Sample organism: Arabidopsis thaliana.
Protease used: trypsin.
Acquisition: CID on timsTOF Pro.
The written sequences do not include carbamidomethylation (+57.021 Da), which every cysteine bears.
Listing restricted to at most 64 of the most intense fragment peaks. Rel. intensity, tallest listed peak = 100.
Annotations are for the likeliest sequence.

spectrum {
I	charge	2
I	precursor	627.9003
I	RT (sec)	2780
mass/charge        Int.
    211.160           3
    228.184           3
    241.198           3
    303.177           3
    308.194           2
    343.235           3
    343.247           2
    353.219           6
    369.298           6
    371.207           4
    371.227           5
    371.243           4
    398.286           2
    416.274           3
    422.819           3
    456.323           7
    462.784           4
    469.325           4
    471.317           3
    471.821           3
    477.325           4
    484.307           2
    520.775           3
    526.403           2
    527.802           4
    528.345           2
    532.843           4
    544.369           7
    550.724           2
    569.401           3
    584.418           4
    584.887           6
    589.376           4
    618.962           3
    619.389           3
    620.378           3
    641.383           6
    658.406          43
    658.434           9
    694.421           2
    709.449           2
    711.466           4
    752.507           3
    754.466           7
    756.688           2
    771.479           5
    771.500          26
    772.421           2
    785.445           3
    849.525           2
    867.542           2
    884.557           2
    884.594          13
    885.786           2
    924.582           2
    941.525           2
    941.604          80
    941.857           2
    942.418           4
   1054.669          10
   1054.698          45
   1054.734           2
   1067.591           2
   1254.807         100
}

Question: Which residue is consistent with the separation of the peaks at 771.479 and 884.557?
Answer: A residue mass of 113.084, that of leucine or isoleucine (L/I), matches the observed gap of 113.078.

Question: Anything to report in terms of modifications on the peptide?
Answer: Modifications to report: none.

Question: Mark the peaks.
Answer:
- 303.177: y(2) +QR
- 658.406: y(5) +NKI
- 771.479: y(6) +I
- 884.557: y(7) +L
- 941.604: y(8) +G
- 1054.669: y(9) +I
- 371.227: b(4)
- 484.307: b(5) +L
- 641.383: y(5)-17
- 754.466: y(6)-17
- 867.542: y(7)-17
- 462.784: y(8)-17^2+
- 353.219: b(4)-18
- 694.421: b(7)-17
- 343.235: a(4)
- 619.389: prec-17^2+

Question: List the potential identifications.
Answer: SLIGLINKIQR
P(correct): 95%

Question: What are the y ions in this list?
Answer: y2, y5, y6, y7, y8 and y9.

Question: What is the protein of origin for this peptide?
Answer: Phragmoplastin DRP1C (DRP1C, Q8LF21), residues 6 to 16.

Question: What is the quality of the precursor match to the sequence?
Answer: Against the calculated m/z of 627.8983, the error is +3.3 ppm.

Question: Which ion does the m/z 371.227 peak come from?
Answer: m/z 371.227 corresponds to b(4), i.e. the first 4 residues (SLIG), charge 1+.